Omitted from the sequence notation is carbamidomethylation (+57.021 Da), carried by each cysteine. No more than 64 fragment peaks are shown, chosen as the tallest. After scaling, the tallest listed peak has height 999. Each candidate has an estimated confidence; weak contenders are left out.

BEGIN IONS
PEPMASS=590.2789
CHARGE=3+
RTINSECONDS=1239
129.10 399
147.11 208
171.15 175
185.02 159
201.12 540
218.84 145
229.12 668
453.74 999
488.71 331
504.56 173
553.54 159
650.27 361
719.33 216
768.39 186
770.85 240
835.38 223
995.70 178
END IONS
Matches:
#1 VELKHEGPCEADEQK | 0.90
Modifications: only the fixed ones; Formula: C73H117N21O28S; Precursor error: +2.9 ppm; Share of listed intensity explained: 59%; Species: Toxoplasma gondii; Neutral mass: 1767.815 Da; Order not fixed by the main ion series: L3-K4, H5-G7, P8-C9, E10-Q14
Fragment ions: 129.10 y1-H2O | 147.11 y1 | 201.12 a2 | 229.12 b2 | 488.71 y8(2+) | 650.27 y11(2+) | 719.33 y6 | 770.85 y13(2+) | 835.38 y14(2+)

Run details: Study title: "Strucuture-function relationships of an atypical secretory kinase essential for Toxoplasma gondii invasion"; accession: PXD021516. Sample source (organism): Toxoplasma gondii GT1. Digested with trypsin. Tandem mass spectra were obtained on Q Exactive Plus.